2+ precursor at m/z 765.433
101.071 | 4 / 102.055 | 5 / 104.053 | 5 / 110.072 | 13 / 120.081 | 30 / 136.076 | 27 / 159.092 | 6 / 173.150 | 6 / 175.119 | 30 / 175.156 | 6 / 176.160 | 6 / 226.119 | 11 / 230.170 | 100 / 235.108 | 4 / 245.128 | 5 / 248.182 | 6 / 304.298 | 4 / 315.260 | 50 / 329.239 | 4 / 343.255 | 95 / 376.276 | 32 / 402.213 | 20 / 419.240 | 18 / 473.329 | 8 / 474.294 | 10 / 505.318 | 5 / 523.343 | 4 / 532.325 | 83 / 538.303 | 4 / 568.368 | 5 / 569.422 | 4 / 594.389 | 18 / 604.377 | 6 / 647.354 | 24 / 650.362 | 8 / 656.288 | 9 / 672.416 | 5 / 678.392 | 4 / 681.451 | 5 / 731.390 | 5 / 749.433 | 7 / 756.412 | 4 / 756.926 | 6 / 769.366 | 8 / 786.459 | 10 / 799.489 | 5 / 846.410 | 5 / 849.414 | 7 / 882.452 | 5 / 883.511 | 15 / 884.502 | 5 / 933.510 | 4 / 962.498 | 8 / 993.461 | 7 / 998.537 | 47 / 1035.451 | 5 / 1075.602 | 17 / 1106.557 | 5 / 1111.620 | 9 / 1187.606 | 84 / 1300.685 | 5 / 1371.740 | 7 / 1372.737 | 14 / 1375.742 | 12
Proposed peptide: [TMT6plex]-LPQLSDDIPFR, 0.99
Molecular formula: C67[13C]4H113N16[15N]O20
Monoisotopic mass: 1528.8452 Da
Bond coverage: 7 of 10
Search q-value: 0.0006
Taxon: Rattus norvegicus
Observed mass: 1528.851 Da
Cleavage: one end was not made by the enzyme
Order not shown by the fragments: P2-Q3, S5-D6, P9-F10
Fragment assignments: 230.17 cleaved tag, 343.26 b1, 1187.61 y10, 532.33 y4, 315.26 a1, 998.54 b7, 120.08 imm(F), 175.12 y1, 647.35 y5, 402.21 y3-NH3, 419.24 y3, 883.51 b6, 226.12 int PQ, 1111.62 b8, 656.29 int PQLSDD, 962.50 y8, 849.41 y7, 568.37 b3, 681.45 b4, 245.13 int PF, 101.07 imm(Q)

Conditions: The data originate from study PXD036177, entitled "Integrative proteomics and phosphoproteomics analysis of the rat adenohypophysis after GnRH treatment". Origin (species): Rattus norvegicus. Experimental condition: material: adenohypophysis; multiplexed conditions: negative control and GnRH (gonadorelin) treated. Peptides were produced with trypsin as the protease. The spectra come from Q Exactive HF, and fragmentation was by HCD.